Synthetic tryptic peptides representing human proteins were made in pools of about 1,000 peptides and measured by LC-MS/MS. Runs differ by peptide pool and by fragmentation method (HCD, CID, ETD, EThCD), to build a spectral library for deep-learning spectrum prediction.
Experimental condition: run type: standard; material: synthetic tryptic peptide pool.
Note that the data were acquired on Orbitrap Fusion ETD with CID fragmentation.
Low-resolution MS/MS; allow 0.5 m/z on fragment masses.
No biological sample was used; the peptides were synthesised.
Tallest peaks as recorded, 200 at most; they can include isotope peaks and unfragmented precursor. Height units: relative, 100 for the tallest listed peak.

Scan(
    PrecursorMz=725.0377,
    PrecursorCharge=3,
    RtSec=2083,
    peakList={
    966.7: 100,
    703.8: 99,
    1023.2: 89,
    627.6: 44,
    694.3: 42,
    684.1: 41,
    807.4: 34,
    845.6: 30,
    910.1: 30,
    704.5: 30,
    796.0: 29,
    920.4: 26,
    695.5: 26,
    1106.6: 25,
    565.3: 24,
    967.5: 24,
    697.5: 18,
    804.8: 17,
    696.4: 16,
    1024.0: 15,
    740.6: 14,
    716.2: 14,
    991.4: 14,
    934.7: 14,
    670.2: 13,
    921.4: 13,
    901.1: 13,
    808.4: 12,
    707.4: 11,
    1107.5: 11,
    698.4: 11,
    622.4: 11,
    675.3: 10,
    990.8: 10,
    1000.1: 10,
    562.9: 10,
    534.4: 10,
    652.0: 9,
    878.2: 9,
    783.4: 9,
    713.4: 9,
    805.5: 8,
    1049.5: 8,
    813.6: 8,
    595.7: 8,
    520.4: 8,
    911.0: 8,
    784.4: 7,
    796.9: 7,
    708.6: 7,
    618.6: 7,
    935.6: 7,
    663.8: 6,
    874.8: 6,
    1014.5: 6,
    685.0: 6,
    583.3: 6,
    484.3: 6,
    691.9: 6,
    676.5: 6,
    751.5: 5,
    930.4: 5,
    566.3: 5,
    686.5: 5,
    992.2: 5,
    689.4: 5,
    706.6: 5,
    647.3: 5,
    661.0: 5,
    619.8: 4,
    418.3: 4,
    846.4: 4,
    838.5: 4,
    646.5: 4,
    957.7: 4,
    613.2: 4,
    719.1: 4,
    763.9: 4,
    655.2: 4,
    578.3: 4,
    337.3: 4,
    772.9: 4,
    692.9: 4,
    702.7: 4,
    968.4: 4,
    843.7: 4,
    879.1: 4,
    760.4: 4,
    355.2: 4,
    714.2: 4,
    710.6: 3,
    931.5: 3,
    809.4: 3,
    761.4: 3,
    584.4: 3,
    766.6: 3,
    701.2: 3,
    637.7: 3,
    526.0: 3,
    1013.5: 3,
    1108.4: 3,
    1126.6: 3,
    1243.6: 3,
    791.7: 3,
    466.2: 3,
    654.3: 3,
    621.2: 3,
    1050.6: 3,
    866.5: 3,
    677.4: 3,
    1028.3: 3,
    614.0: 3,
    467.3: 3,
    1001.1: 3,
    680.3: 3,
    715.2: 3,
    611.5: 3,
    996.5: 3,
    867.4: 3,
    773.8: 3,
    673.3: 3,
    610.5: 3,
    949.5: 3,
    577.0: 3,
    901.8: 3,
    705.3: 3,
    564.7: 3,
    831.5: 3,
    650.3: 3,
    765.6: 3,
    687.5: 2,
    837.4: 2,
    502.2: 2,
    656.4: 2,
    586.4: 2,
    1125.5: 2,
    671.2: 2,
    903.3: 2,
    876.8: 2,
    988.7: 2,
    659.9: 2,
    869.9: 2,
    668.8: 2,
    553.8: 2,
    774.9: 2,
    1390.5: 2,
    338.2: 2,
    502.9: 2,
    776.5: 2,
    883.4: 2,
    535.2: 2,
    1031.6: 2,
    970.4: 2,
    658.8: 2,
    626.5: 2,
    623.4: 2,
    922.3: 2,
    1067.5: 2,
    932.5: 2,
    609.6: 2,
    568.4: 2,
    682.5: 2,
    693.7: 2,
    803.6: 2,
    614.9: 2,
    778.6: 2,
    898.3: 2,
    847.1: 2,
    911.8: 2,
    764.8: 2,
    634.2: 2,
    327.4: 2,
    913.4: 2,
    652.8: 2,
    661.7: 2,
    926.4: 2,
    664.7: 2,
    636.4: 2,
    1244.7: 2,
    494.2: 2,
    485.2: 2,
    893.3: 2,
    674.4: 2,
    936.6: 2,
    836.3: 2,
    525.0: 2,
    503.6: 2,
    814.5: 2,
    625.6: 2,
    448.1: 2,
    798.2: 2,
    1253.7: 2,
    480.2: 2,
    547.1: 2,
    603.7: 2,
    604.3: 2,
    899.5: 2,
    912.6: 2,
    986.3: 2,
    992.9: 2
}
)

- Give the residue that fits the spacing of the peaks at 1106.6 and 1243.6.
  Here the gap is 137.0, a match for histidine (H) with its residue mass of 137.1.

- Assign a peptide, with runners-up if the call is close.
  KLIEVAEM[Oxidation]HGELIEFNER (99%)

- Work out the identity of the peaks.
  355.2 [b3], 418.3 [y3], 484.3 [b4], 485.2 [b4 M+1], 534.4 [b9^2+], 562.9 [b10^2+], 565.3 [y4], 566.3 [y4 M+1], 583.3 [b5], 622.4 [y10^2+], 627.6 [b11^2+], 675.3 [b12-NH3^2+ or b12-H2O^2+], 684.1 [b12^2+], 694.3 [y5], 740.6 [b13^2+], 783.4 [b7], 796.0 [y13^2+ or b14-H2O^2+], 804.8 [b14^2+], 807.4 [y6], 808.4 [y6 M+1], 845.6 [y14^2+], 901.1 [y15-H2O^2+], 910.1 [y15^2+], 920.4 [y7], 921.4 [y7 M+1], 930.4 [b8], 931.5 [b8 M+1], 966.7 [y16^2+], 1000.1 [b17^2+], 1023.2 [y17^2+], 1031.6 [y8-H2O], 1049.5 [y8], 1106.6 [y9], 1107.5 [y9 M+1], 1243.6 [y10], 1244.7 [y10 M+1], 1253.7 [b11]

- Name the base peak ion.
  Peak m/z 966.7 -> y16^2+: the last 16 residues (IEVAEMHGELIEFNER), charge 2+.

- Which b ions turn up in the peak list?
  b3, b4, b5, b7, b8, b9, b10, b11, b12, b13, b14 and b17.

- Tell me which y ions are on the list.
  y3, y4, y5, y6, y7, y8, y9, y10, y14, y15, y16 and y17.